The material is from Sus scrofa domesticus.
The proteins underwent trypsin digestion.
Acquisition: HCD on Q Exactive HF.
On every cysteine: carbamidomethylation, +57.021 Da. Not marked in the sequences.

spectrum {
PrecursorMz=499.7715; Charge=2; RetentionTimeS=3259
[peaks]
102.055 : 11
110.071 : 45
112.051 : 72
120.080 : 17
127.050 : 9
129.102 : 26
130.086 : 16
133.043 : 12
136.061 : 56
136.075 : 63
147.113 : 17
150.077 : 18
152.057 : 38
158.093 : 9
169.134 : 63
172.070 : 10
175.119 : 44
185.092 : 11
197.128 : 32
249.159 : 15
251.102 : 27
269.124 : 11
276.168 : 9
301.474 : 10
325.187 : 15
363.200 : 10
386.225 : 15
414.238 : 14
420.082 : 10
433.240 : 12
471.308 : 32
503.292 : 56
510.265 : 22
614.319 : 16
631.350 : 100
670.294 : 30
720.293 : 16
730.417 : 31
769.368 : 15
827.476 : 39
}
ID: GNPVQGLASR
Confidence in the match: high, 99%
Runners-up: none found
Theoretical neutral mass: 997.5305 Da
Error: -2.0 ppm
Share of listed intensity explained: 32%
Backbone bonds with an ion: 5 of 9
Stretches of unproven order: G1-N2, G6-S9
Labelled peaks:
158.093 y1-NH3
172.070 b2
175.119 y1
269.124 b3
325.187 internal-PVQ
414.238 y8 2+
503.292 y5
614.319 y6-NH3
631.350 y6
730.417 y7
827.476 y8